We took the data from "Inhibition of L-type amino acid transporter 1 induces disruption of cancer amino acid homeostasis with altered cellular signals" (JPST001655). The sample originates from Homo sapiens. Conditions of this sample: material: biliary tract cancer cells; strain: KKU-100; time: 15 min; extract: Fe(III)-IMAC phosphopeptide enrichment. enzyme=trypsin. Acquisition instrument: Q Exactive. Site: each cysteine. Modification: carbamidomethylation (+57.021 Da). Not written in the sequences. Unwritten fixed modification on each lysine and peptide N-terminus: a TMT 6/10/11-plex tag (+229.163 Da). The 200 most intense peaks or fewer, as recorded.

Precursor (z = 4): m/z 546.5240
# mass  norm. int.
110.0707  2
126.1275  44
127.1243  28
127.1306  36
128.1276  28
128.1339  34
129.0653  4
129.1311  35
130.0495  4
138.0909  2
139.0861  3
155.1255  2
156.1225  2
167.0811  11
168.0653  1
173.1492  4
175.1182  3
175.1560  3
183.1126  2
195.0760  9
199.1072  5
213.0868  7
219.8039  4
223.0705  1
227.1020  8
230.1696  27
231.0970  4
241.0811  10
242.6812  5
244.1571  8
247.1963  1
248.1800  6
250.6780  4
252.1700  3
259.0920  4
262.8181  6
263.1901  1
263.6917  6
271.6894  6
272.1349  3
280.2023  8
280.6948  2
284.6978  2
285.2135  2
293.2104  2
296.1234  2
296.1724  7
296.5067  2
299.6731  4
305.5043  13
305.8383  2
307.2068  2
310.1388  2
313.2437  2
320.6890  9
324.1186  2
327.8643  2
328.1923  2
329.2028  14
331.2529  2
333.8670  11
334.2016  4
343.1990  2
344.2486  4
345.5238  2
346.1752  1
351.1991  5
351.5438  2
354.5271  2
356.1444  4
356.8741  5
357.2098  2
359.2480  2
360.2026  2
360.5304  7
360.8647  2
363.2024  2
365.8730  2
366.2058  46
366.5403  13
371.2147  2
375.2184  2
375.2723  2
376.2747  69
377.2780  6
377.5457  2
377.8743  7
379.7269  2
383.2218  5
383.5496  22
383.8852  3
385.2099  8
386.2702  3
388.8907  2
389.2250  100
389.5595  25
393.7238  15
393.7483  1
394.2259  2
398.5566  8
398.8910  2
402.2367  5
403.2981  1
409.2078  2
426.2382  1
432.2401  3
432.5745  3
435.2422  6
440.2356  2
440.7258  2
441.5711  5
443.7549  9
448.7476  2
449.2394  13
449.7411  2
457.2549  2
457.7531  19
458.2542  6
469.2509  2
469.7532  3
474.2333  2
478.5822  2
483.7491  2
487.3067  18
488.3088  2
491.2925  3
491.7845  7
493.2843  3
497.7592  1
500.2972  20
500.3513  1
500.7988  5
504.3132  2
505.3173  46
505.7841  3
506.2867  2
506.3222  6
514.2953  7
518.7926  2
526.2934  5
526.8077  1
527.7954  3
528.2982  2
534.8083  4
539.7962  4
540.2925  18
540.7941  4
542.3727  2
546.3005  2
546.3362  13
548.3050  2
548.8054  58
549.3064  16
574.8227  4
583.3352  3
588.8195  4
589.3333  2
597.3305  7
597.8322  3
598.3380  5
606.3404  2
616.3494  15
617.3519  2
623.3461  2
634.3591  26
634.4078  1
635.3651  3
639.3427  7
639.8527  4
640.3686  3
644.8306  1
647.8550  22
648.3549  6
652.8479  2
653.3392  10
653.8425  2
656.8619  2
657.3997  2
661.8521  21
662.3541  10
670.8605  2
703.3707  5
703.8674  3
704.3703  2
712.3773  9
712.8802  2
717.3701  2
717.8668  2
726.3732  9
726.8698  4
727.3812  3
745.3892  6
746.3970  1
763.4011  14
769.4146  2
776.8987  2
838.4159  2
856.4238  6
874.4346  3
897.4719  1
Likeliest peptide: RRDEQLS(ph)PEEEEK
Confidence: 0.99
Lower-ranked matches: none
Monoisotopic mass: 2182.0673 Da
Intensity explained: 53%
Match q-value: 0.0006
Protein match: Fos-related antigen 2 (FOSL2, P15408)
Position in protein: 114-126
Organism: Homo sapiens
Ion assignments:
- y1+, 376.2747
- b7-H3PO4++, 548.8054
- y2+, 505.3173
- tag reporter, 126.1275
- tag reporter, 127.1306
- tag reporter, 129.1311
- tag reporter, 128.1339
- tag reporter, 127.1243
- tag reporter, 128.1276
- tag ion, 230.1696
- y3+, 634.3591
- b9-H3PO4++, 661.8521
- b5++, 457.7531
- y2-H2O+, 487.3067
- b7-H3PO4++ M+1, 549.3064
- b4++, 393.7238
- y3-H2O+, 616.3494
- b3++, 329.2028
- y4+, 763.4011
- b5-NH3++, 449.2394
- b5+++, 305.5043
- b9-H3PO4++ M+1, 662.3541
- internal-EE-H2O, 241.0811
- b10-H3PO4++, 726.3732
- b3-NH3++, 320.6890
- b4-NH3++, 385.2099
- y2-H2O++, 244.1571
- internal-PE, 227.1020
- b6++, 514.2953
- b8-H3PO4++, 597.3305
- b5++ M+1, 458.2542
- y4-H2O+, 745.3892
- b2++, 271.6894
- y2+ M+1, 506.3222
- y1+ M+1, 377.2780
- b4+++, 262.8181
- internal-PE-CO, 199.1072
- internal-PEE, 356.1444
- b3+++, 219.8039
- internal-EE, 259.0920
- b10-H3PO4++ M+1, 726.8698
- internal-EE-CO, 231.0970
- internal-RD, 272.1349
- b3-NH3+, 640.3686
- b1+, 386.2702
- y5-H2O+, 874.4346
- b6-NH3++, 505.7841
- b8-H3PO4++ M+1, 597.8322
- y3+ M+1, 635.3651
- b4++ M+1, 394.2259
- b5-NH3++ M+1, 449.7411
- b5+++ M+1, 305.8383
- b5-H2O++, 448.7476
- b6-NH3++ M+1, 506.2867
- b4-NH3+, 769.4146
- b3+, 657.3997
- y2-H2O+ M+1, 488.3088
- y3-H2O+ M+1, 617.3519
- y1-NH3+, 359.2480
- b6+++, 343.1990
- b9+++, 474.2333
- b2+, 542.3727
- y4-H2O+ M+1, 746.3970
- b5-NH3+, 897.4719